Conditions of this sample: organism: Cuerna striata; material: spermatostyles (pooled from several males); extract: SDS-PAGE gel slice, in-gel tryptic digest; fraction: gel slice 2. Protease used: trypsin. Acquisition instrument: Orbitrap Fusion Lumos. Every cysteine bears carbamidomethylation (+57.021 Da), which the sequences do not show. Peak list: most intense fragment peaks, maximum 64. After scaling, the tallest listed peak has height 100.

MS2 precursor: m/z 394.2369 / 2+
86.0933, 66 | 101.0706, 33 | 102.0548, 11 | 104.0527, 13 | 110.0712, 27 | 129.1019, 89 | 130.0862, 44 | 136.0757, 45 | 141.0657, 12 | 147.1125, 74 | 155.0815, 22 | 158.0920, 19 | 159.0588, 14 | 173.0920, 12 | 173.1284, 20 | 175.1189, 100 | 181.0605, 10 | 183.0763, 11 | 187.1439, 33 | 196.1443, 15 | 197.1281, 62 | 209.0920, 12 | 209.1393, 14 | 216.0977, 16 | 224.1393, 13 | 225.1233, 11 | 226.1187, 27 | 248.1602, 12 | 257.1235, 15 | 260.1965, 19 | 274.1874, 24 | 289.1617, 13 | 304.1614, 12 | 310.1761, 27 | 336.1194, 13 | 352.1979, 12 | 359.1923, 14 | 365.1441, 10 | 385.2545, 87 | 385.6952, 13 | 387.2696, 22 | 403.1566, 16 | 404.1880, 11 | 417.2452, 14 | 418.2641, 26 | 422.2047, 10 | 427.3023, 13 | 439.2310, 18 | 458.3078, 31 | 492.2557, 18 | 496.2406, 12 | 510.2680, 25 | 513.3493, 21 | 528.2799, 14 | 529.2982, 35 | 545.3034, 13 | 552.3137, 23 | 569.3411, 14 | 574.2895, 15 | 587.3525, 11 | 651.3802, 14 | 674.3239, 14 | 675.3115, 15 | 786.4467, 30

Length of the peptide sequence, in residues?
7 residues in total.

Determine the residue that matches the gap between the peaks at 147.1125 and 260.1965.
Taking the difference yields 113.0840, in agreement with leucine or isoleucine (L/I), residue mass 113.0841.

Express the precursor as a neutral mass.
With 1.00728 as the proton mass, (m/z − 1.00728) × 2 = 786.459 Da.

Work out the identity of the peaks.
101.0706 -> a1+, 129.1019 -> y1-H2O+, 130.0862 -> y1-NH3+, 147.1125 -> y1+, 224.1393 -> b2-H2O+, 225.1233 -> b2-NH3+, 260.1965 -> y2+, 352.1979 -> b3-H2O+, 418.2641 -> y4+, 439.2310 -> b4-H2O+, 510.2680 -> b5-H2O+, 528.2799 -> b5+, 529.2982 -> y5-NH3+

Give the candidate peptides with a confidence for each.
QLQSALK
Chance of being right: 95%
Next best: -

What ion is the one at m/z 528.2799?
Ion: b5+. m/z: 528.2799. Corresponds to the first 5 residues (QLQSA), charge 1+.

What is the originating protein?
DUF4771 domain-containing protein (g.24198, A0A1B6G2K6, Cuerna arida), residues 359 to 365.